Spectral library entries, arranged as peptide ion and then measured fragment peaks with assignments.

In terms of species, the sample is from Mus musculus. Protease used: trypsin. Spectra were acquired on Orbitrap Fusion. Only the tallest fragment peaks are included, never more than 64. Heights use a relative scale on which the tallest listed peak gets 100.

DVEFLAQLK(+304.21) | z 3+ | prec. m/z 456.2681
120.08 13 immonium F
142.09 9
157.13 2 internal LA-CO
169.10 6
170.08 2
181.54 9
183.08 2
185.13 3 internal LA
187.11 100 a2
196.14 3
197.13 8
200.10 6 internal AQ
200.47 1
204.10 2
213.12 1
214.16 2
215.10 39 b2
229.12 6 internal VE
230.17 8
231.11 9
232.18 2
233.17 13 internal FL-CO
245.46 1
249.12 31 internal EF-CO
259.11 6 internal EF-H2O
261.16 10 internal FL
268.17 2
277.12 19 internal EF
287.18 2
287.81 1
300.16 3
300.24 1
305.22 9 cleaved tag
316.15 3 a3
317.19 2
326.14 2 b3-H2O
332.20 2 internal FLA
337.73 5
344.15 43 b3
349.34 2
354.45 2
358.18 2 internal VEF-H2O
372.19 8 internal EFL-H2O
376.19 2 internal VEF
388.29 4
390.20 5 internal EFL
404.18 2
450.32 2
451.32 85 y1
462.85 2
463.22 4 a4
468.40 1
491.22 11 b4
563.40 2
564.41 34 y2
648.17 1
675.44 10 y3-NH3
677.91 2
692.47 2 y3
763.50 3 y4
802.11 1
873.05 2
980.34 2
1043.31 2
Confidence: 0.99

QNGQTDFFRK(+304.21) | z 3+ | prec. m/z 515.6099
120.08 63 immonium F
139.05 13
172.07 37 internal NG
175.12 12
180.08 22
181.06 98
181.54 18
186.09 12 internal GQ
197.10 54
198.09 44
209.06 44
210.09 11
225.10 54 b2-H2O
226.08 72 b2-NH3
238.08 27
265.09 36
266.08 19
267.15 12
282.12 42 b3-H2O
283.10 81 b3-NH3
287.15 12
300.13 11 b3
304.21 17 y2(2+)
305.22 36 cleaved tag
349.12 17
369.24 12 y3-NH3(2+)
377.75 37 y3(2+)
388.29 26
432.15 14
451.28 100 y4(2+)
451.32 44 y1
460.15 14
469.26 33
508.80 45 y5(2+)
547.76 19 b9(2+)
559.32 49 y6(2+)
590.40 22 y2-NH3
609.23 12
614.84 27 y7-NH3(2+)
626.26 23 b6-H2O
643.35 11 y8-NH3(2+)
651.86 24 y8(2+)
652.36 25 y8(2+) 13C
685.34 17
708.89 12 y9(2+)
737.46 19 y3-NH3
740.42 26
742.42 30
744.44 19
746.44 21
856.45 13
857.45 18
859.46 14
870.41 24
956.50 21
957.50 27
962.52 14
963.52 17
1124.56 12
1141.58 18
1142.58 26
1143.58 37
1147.60 13
1148.60 18
Confidence: 0.99

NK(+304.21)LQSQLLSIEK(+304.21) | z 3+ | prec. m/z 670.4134
146.99 9
149.14 10
149.14 16
149.15 10
149.15 13
149.16 16
149.16 22
149.17 16
149.17 37
149.18 22
149.18 75
149.19 48
149.19 23
149.20 37
149.20 23
149.21 27
149.21 10
149.22 12
149.26 11
150.57 9
169.75 9
176.08 10
177.59 11
199.18 12
216.10 24
230.17 17
242.15 19
287.23 11
289.24 10
305.22 56 cleaved tag
309.12 17
327.13 15
329.18 15 internal LQS
330.72 17 b3(2+)
372.72 12
388.29 70
394.75 17 b4(2+)
437.24 12
451.32 60 y1
461.30 14
537.52 12
546.40 12
547.35 100 b2
557.08 13
580.36 90 y2
639.62 13
660.44 53 b3
693.45 37 y3
707.87 13
727.73 13
729.46 14
742.53 14
780.48 77 y4
788.50 18 b4
887.57 14
900.49 11
1006.65 16 y6
1093.33 11
1192.74 11
1536.86 11
1570.83 13
1612.38 12
1886.83 11
1991.31 12
Confidence: 0.99